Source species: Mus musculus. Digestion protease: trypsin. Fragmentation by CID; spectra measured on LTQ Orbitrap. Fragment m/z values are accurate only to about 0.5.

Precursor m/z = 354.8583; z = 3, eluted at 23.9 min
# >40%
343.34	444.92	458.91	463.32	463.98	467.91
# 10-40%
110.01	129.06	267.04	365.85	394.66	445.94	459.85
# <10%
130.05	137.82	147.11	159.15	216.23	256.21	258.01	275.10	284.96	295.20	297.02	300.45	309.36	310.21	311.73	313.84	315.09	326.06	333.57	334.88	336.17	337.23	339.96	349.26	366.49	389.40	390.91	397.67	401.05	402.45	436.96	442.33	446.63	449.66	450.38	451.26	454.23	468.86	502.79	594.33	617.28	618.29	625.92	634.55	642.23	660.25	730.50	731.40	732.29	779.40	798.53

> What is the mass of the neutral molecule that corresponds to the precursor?
1061.553 Da. Working: subtract the proton mass 1.00728 from the m/z, then multiply by 3.

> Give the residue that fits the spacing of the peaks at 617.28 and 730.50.
The separation is 113.22, consistent with leucine or isoleucine (L/I) at residue mass 113.08.

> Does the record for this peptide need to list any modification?
No modification to report.

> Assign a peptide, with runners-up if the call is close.
HHRGEIWK, probability 99%

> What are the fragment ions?
y1 +K	147.11
y6 2+	394.66
y7 2+ +H	463.32
b2 +HH	275.10
b3 2+ +R	216.23
b5 +GE	617.28
b5 2+	309.36
b6 +I	730.50
b6 2+	365.85
b7 2+ +W	458.91
y1-H2O or b2-H2O 2+	129.06
H immonium	110.01
W immonium	159.15
b5 13C	618.29
b6 13C	731.40